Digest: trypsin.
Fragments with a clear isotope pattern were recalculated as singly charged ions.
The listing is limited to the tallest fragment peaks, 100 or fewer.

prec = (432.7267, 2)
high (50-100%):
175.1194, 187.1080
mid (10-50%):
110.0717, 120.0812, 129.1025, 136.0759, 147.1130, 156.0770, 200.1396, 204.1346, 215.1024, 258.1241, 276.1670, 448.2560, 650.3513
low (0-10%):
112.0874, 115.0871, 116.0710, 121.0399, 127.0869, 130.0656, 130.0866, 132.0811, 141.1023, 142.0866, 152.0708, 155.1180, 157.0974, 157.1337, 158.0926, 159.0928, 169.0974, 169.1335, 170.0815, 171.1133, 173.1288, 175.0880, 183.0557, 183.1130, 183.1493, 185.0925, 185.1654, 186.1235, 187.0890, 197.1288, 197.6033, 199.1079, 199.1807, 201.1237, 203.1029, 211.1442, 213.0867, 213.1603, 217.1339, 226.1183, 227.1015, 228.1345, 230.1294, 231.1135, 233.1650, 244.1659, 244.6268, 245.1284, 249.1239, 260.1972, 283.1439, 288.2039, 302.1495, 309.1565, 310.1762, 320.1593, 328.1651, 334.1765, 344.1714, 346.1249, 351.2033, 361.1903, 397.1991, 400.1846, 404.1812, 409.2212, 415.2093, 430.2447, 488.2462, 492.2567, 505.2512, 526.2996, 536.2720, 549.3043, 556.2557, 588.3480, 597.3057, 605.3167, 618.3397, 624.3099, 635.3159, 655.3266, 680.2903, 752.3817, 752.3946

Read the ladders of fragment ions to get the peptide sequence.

Neutral mass 863.439 Da (precursor m/z 432.7267, 2+).

y ladder as read from the C-terminus, with water plus a proton (19.018) as the base:
y1 147.1130: +128.0952 = K
y2 204.1346: +57.0216 = G
y3 351.2033: +147.0687 = F
y4 448.2560: +97.0527 = P
y5 549.3043: +101.0483 = T
y6 650.3513: +101.0470 = T
Gap from the last y ion to MH+: 214.09 = tentatively D + V, order unknown

These steps get as far as [214.09 Da]TTPFGK, leaving the gaps open.

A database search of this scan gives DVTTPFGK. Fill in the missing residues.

- DV: calculated 214.095, observed 214.09
The whole peptide comes to 863.439 Da, against 863.439 measured.

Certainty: firm
Fragment ions:
147.1130  y1
204.1346  y2
351.2033  y3
448.2560  y4
549.3043  y5
650.3513  y6
215.1024  b2
129.1025  y1-H2O
130.0866  y1-NH3
186.1235  y2-H2O
334.1765  y3-NH3
430.2447  y4-H2O
187.1080  a2
302.1495  int. PFG
120.0812  F immonium